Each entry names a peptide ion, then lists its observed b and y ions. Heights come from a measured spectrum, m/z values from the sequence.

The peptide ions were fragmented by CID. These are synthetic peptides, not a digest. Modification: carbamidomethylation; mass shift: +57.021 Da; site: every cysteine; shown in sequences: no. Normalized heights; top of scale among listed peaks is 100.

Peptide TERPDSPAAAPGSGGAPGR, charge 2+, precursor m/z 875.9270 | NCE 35
| 1152.576 | 100 | y(14)
| 599.278 | 74 | b(5)
| 854.400 | 30 | b(8)
| 1065.544 | 18 | y(13)
| 760.882 | 18 | y(17)++
| 1364.655 | 16 | y(16)
| 755.379 | 13 | y(9)
| 996.474 | 10 | b(10)
| 1422.661 | 7 | b(16)
| 387.199 | 6 | b(3)
| 686.310 | 6 | b(6)
| 826.417 | 6 | y(10)
| 968.491 | 5 | y(12)
| 897.454 | 4 | y(11)
| 925.437 | 3 | b(9)
| 329.193 | 1 | y(3)
| 1576.735 | 1 | b(18)
| 601.305 | 1 | y(7)
| 1351.624 | 1 | b(15)
| 658.327 | 1 | y(8)
| 1267.603 | 1 | y(15)
| 825.403 | 1 | y(18)++
| 1294.602 | 1 | b(14)
| 1237.581 | 1 | b(13)
| 1150.549 | 1 | b(12)
| 514.273 | 1 | y(6)
| 457.252 | 1 | y(5)
| 682.831 | 1 | y(16)++
| 400.230 | 1 | y(4)
| 484.251 | 1 | b(4)
| 788.871 | 1 | b(18)++
| 1093.527 | 1 | b(11)
| 711.834 | 1 | b(16)++
| 676.315 | 1 | b(15)++
| 783.363 | 1 | b(7)
| 449.230 | 1 | y(11)++
| 547.267 | 1 | b(11)++
| 463.222 | 1 | b(9)++
| 634.305 | 1 | y(15)++
| 1519.714 | 1 | b(17)
| 647.805 | 1 | b(14)++
| 619.294 | 1 | b(13)++
| 576.791 | 1 | y(14)++
| 533.275 | 1 | y(13)++
| 378.193 | 1 | y(9)++

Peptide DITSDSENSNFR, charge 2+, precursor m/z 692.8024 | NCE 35
| 578.747 | 100 | y(10)++
| 1055.439 | 27 | y(9)
| 853.380 | 24 | y(7)
| 1156.487 | 21 | y(10)
| 968.407 | 18 | y(8)
| 637.305 | 18 | y(5)
| 523.262 | 14 | y(4)
| 766.348 | 11 | y(6)
| 330.166 | 9 | b(3)
| 436.230 | 8 | y(3)
| 532.225 | 8 | b(5)
| 322.187 | 7 | y(2)
| 619.257 | 7 | b(6)
| 748.300 | 7 | b(7)
| 862.342 | 6 | b(8)
| 229.118 | 5 | b(2)
| 949.375 | 4 | b(9)
| 1210.486 | 4 | b(11)
| 1063.417 | 4 | b(10)
| 528.223 | 3 | y(9)++
| 635.289 | 2 | y(11)++
| 417.198 | 2 | b(4)
| 484.707 | 1 | y(8)++
| 427.194 | 1 | y(7)++
| 383.678 | 1 | y(6)++

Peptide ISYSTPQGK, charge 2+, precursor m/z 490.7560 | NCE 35
| 780.389 | 100 | y(7)
| 617.325 | 39 | y(6)
| 201.123 | 30 | b(2)
| 867.421 | 24 | y(8)
| 429.246 | 24 | y(4)
| 390.698 | 21 | y(7)++
| 530.293 | 18 | y(5)
| 451.219 | 8 | b(4)
| 552.266 | 4 | b(5)
| 364.187 | 4 | b(3)
| 204.134 | 3 | y(2)
| 777.378 | 3 | b(7)
| 434.214 | 2 | y(8)++
| 834.399 | 1 | b(8)
| 332.193 | 1 | y(3)
| 147.113 | 1 | y(1)
| 649.319 | 1 | b(6)
| 215.126 | 1 | y(4)++
| 265.650 | 1 | y(5)++

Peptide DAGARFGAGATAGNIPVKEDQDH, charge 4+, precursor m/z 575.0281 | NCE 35
| 661.820 | 100 | y(12)++
| 626.302 | 81 | y(11)++
| 685.340 | 58 | y(20)+++
| 712.344 | 50 | y(13)++
| 475.232 | 41 | y(13)+++
| 437.712 | 38 | b(10)++
| 488.236 | 37 | b(11)++
| 560.604 | 21 | y(17)+++
| 746.358 | 15 | b(8)
| 187.071 | 13 | b(2)
| 874.417 | 11 | b(10)
| 747.863 | 11 | y(14)++
| 776.374 | 11 | y(15)++
| 373.683 | 10 | b(8)++
| 803.379 | 10 | b(9)
| 540.770 | 6 | y(9)++
| 402.193 | 6 | b(9)++
| 675.321 | 6 | b(7)
| 676.336 | 6 | b(21)+++
| 609.286 | 5 | b(14)++
| 609.627 | 5 | y(18)+++
| 597.791 | 5 | y(10)++
| 484.228 | 4 | y(8)++
| 665.829 | 4 | b(15)++
| 471.231 | 4 | b(5)
| 714.355 | 4 | b(16)++
| 714.679 | 4 | b(22)+++
| 618.299 | 4 | b(6)
| 244.093 | 4 | b(3)
| 517.918 | 3 | y(15)+++
| 315.130 | 3 | b(4)
| 643.232 | 3 | y(5)
| 552.265 | 3 | b(13)++
| 552.294 | 3 | b(18)+++
| 498.911 | 3 | y(14)+++
| 771.327 | 3 | y(6)
| 967.448 | 3 | y(8)
| 441.549 | 2 | y(12)+++
| 399.162 | 2 | y(3)
| 386.167 | 1 | y(6)++
| 338.164 | 1 | b(7)++
| 949.971 | 1 | b(20)++
| 840.403 | 1 | y(17)++
| 309.653 | 1 | b(6)++
| 913.937 | 1 | y(18)++
| 236.119 | 1 | b(5)++
| 595.308 | 1 | b(19)+++
| 870.395 | 1 | y(7)
| 360.849 | 1 | y(9)+++
| 271.104 | 1 | y(2)
| 322.120 | 1 | y(5)++
| 435.701 | 1 | y(7)++
| 323.154 | 1 | y(8)+++
| 975.464 | 1 | b(11)
| 892.458 | 1 | b(19)++
| 200.085 | 1 | y(3)++
| 1080.532 | 1 | y(9)
| 1103.523 | 1 | b(13)
| 1014.001 | 1 | b(21)++
| 1071.514 | 1 | b(22)++
| 290.803 | 1 | y(7)+++
| 1330.650 | 1 | b(15)
| 1046.501 | 1 | b(12)

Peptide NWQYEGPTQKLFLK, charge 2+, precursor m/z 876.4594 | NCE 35
| 1031.625 | 100 | y(9)
| 1323.731 | 55 | y(11)
| 1160.667 | 40 | y(10)
| 726.398 | 29 | y(12)++
| 974.603 | 28 | y(8)
| 819.438 | 23 | y(13)++
| 429.188 | 20 | b(3)
| 1492.722 | 18 | b(12)
| 1345.654 | 17 | b(11)
| 407.265 | 15 | y(3)
| 721.294 | 13 | b(5)
| 592.251 | 12 | b(4)
| 1451.789 | 12 | y(12)
| 1605.806 | 12 | b(13)
| 301.130 | 10 | b(2)
| 648.444 | 9 | y(5)
| 520.349 | 7 | y(4)
| 662.369 | 6 | y(11)++
| 778.315 | 5 | b(6)
| 803.407 | 5 | b(13)++
| 776.503 | 5 | y(6)
| 1104.474 | 4 | b(9)
| 260.197 | 4 | y(2)
| 746.865 | 4 | b(12)++
| 616.788 | 3 | b(10)++
| 673.330 | 3 | b(11)++
| 976.416 | 3 | b(8)
| 1232.569 | 2 | b(10)
| 516.316 | 2 | y(9)++
| 580.837 | 2 | y(10)++
| 439.279 | 1 | y(7)++
| 877.551 | 1 | y(7)

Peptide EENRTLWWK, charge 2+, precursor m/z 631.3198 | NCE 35
| 929.448 | 100 | b(7)
| 502.277 | 85 | y(7)++
| 1115.527 | 51 | b(8)
| 333.192 | 36 | y(2)
| 743.368 | 33 | b(6)
| 566.799 | 25 | y(8)++
| 519.271 | 22 | y(3)
| 558.267 | 7 | b(8)++
| 733.403 | 7 | y(5)
| 529.237 | 7 | b(4)
| 373.135 | 6 | b(3)
| 1003.547 | 3 | y(7)
| 465.227 | 2 | b(7)++
| 889.504 | 2 | y(6)
| 1132.590 | 1 | y(8)
| 372.188 | 1 | b(6)++
| 445.256 | 1 | y(6)++
| 259.092 | 1 | b(2)
| 367.205 | 1 | y(5)++
| 632.355 | 1 | y(4)
| 265.122 | 1 | b(4)++

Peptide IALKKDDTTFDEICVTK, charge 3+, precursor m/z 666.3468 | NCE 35
| 864.413 | 100 | y(7)
| 906.956 | 61 | y(15)++
| 1011.482 | 56 | y(8)
| 624.827 | 56 | b(11)++
| 749.386 | 49 | y(6)
| 507.260 | 35 | y(4)
| 620.344 | 34 | y(5)
| 850.414 | 21 | y(14)++
| 942.475 | 20 | y(16)++
| 689.348 | 20 | b(12)++
| 567.314 | 17 | b(10)++
| 784.456 | 17 | b(7)
| 786.367 | 15 | y(13)++
| 875.440 | 14 | b(15)++
| 745.891 | 14 | b(13)++
| 925.964 | 14 | b(16)++
| 885.504 | 11 | b(8)
| 493.779 | 11 | b(9)++
| 1112.529 | 11 | y(9)
| 392.732 | 10 | b(7)++
| 986.552 | 10 | b(9)
| 825.906 | 9 | b(14)++
| 248.160 | 8 | y(2)
| 607.292 | 7 | y(10)++
| 506.244 | 7 | y(8)++
| 347.229 | 5 | y(3)
| 554.402 | 5 | b(5)
| 1213.577 | 5 | y(10)
| 443.256 | 3 | b(8)++
| 298.213 | 3 | b(3)
| 1133.620 | 2 | b(10)
| 556.768 | 2 | y(9)++
| 426.307 | 2 | b(4)
| 1248.647 | 1 | b(11)
| 1443.631 | 1 | y(12)
| 432.710 | 1 | y(7)++
| 335.218 | 1 | b(6)++
| 669.429 | 1 | b(6)
| 254.133 | 1 | y(4)++
| 1377.690 | 1 | b(12)
| 310.675 | 1 | y(5)++
| 375.197 | 1 | y(6)++
| 1328.604 | 1 | y(11)
| 1571.726 | 1 | y(13)
| 1490.774 | 1 | b(13)
| 1650.804 | 1 | b(14)